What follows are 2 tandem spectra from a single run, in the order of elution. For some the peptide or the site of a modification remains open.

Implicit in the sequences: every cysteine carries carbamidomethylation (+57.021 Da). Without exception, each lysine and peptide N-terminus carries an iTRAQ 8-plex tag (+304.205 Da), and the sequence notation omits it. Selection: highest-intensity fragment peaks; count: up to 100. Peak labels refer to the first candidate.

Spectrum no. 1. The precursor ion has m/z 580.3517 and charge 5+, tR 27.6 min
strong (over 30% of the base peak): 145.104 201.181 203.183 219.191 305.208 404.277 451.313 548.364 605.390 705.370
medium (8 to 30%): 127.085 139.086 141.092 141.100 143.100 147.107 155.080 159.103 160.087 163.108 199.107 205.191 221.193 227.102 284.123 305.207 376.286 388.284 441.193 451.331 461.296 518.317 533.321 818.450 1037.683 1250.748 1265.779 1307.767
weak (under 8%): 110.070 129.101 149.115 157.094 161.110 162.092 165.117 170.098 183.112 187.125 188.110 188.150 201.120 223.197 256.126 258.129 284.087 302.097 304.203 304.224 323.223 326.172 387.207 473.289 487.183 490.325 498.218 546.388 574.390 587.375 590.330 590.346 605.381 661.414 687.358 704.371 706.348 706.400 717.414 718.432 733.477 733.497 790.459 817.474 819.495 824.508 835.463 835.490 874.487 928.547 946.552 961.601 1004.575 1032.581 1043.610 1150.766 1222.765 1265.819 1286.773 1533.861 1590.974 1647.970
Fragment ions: 451.313 (y(1) +K), 548.364 (y(2) +P), 605.390 (y(3) +G), 1037.683 (y(4) +K), 1150.766 (y(5) +I), 1265.819 (y(6) +D), 1590.974 (y(9) +PEV), 1647.970 (y(10) +G), 824.508 (y(10)++), 404.277 (b(1) +V), 533.321 (b(2) +E), 590.346 (b(3) +G), 705.370 (b(4) +D), 818.450 (b(5) +I), 1250.748 (b(6) +K), 1307.767 (b(7) +G), 1533.861 (b(9) +PE), 874.487 (b(11)++ +VD), 587.375 (y(3)-H2O), 687.358 (b(4)-H2O), 376.286 (a(1)), 790.459 (a(5)), 284.087 (int(EGD-H2O)), 284.123 (int(GPE)), 302.097 (int(EGD)), 441.193 (int(PEVD)), 661.414 (int(DIK)), 718.432 (int(GDIK)), 305.208 (intact tag)
Call: VEGDIKGPEVDIKGPK
Assignment confidence: possible
Lower-ranked matches: VEGDLKGPEVDIKGPK - possible; VEGDLKGPDIDIKGPK - unlikely

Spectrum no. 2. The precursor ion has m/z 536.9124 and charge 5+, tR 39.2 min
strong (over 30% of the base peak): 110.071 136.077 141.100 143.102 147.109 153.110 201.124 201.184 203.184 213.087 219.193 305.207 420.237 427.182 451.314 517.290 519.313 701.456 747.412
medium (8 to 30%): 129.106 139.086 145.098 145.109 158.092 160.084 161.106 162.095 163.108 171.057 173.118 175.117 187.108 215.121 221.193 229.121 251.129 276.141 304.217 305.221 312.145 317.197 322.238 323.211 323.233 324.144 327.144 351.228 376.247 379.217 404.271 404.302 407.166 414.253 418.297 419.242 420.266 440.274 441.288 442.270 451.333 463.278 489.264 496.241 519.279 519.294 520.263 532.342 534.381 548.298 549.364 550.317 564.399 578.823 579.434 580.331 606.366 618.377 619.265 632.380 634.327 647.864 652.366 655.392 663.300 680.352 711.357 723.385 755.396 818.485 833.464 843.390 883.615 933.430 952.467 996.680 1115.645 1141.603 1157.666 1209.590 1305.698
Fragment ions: 451.314 (y(1) +K), 883.615 (y(2) +K), 420.237 (b(1) +D), 517.290 (b(2) +P), 680.352 (b(3) +Y), 952.467 (b(6) +SGQ), 652.366 (a(3)), 136.077 (imm. Y)
Call: DPYSGQSVSLFQALKK
Assignment confidence: likely

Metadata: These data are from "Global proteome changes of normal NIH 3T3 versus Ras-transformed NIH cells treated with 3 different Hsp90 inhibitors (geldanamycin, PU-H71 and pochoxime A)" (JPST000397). Source organism: Mus musculus. An isogenic pair of normal and Ras-transformed NIH-3T3 mouse fibroblasts was used to test how three chemically different Hsp90 inhibitors (geldanamycin, PU-H71, pochoxime A) change the proteome, and whether transformed cells are more sensitive. Cells were treated at IC25 doses or with DMSO for 24 h, and the eight conditions were multiplexed with iTRAQ 8-plex in three biological experiments, each fractionated before LC-MS/MS. Sample details: material: cultured fibroblast cells; time: 24 h treatment; medium: DMEM with 10% fetal bovine serum; mixed in run: normal NIH-3T3 and Ras-transformed NIH-3T3 cells treated with vehicle (DMSO), geldanamycin, PU-H71 or pochoxime A. Digestion: trypsin. Measurements were performed with TripleTOF 5600 as the instrument.